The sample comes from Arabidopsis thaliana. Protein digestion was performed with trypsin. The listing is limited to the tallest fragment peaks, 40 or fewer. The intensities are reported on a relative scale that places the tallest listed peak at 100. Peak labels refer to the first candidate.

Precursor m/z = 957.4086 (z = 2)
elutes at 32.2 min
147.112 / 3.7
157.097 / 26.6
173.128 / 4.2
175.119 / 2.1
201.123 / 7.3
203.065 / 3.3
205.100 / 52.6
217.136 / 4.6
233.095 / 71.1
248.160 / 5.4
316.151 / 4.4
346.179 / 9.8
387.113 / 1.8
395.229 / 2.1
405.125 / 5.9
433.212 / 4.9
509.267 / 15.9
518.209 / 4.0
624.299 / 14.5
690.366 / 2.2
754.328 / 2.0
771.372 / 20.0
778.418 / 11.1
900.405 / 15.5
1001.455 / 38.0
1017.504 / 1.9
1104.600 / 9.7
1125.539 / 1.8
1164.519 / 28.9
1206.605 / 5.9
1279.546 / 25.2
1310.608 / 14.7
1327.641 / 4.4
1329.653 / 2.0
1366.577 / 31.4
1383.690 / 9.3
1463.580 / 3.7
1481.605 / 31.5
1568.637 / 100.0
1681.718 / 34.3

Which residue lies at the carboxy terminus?
Lysine (K)

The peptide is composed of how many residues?
Length: 16 residues.

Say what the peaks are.
y_1 147.112
internal IS-CO 173.128
internal IS 201.123
internal SD 203.065
a_2 205.100
b_2 233.095
y_2 248.160
internal ISD 316.151
b_3 346.179
y_3 395.229
internal SDSD 405.125
b_4 433.212
y_4 509.267
y_5 624.299
y_6 771.372
y_7 900.405
y_8 1001.455
y_9 1164.519
y_10 1279.546
y_11 1366.577
y_12 1481.605
y_13 1568.637
y_14 1681.718

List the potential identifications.
TMISDSDYTEFDNFTK (prob. 99%)